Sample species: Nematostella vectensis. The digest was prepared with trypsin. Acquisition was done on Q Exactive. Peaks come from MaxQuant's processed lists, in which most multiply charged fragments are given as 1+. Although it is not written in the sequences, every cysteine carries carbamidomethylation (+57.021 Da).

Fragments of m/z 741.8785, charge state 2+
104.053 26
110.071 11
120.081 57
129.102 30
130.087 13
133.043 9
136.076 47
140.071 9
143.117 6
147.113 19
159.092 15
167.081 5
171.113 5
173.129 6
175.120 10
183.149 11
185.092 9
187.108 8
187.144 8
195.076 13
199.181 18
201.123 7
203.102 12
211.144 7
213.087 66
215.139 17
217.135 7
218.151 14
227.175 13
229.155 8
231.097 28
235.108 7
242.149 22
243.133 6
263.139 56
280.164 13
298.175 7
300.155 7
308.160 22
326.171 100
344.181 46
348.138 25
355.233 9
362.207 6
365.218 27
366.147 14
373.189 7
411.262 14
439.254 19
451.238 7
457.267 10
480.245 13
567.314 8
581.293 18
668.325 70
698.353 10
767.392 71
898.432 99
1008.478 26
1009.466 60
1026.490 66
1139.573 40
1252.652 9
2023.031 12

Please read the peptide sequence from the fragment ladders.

The precursor at m/z 741.8785 with charge 2+ has a neutral mass of 1481.742 Da.

y ladder, starting at 19.018 for water plus a proton, read from the C-terminus:
y1 147.113: +128.095 = K
y2 218.151: +71.038 = A
y3 365.218: +147.067 = F
y4 480.245: +115.027 = D
y5 581.293: +101.048 = T
y6 668.325: +87.032 = S
y7 767.392: +99.067 = V
y8 898.432: +131.040 = M
y9 1026.490: +128.058 = Q
y10 1139.573: +113.083 = L/I
y11 1252.652: +113.079 = L/I
What remains between the final y ion and the whole peptide (MH+)? 230.10 = perhaps E + T, or M + V (order unknown)

From a start of one proton (1.007), the b ions read from the N-terminal end:
b2 231.097: +230.090 = perhaps E + T, or M + V (order unknown)
b3 344.181: +113.084 = L/I
b4 457.267: +113.086 = L/I

From these steps alone: {230.090}LLQMVSTDFAK. Read L as L or I.

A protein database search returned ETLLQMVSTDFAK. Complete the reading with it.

230.090: ET, 230.090 by calculation
The whole peptide comes to 1481.744 Da, against 1481.742 measured.

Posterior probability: 99%
Annotation: b3-18 (326.17) | y8 (898.43) | y7 (767.39) | y6 (668.33) | y9 (1026.49) | b2-18 (213.09) | y9-17 (1009.47) | imm F (120.08) | b3 (344.18) | y10 (1139.57) | y1-18 (129.10) | b2 (231.10) | y3 (365.22) | imm M (104.05) | y9-18 (1008.48) | int(LQ) (242.15) | b4-18 (439.25) | y1 (147.11) | int(LL-28) (199.18) | y5 (581.29) | int(TL) (215.14) | y2 (218.15) | int(LL) (227.18) | y1-17 (130.09) | y4 (480.25) | a2 (203.10) | b4 (457.27) | b6-18 (698.35) | int(LLQ) (355.23) | y11 (1252.65) | int(VS) (187.11) | b5-18 (567.31) | int(TL-28) (187.14) | y2-17 (201.12) | int(LQM) (373.19)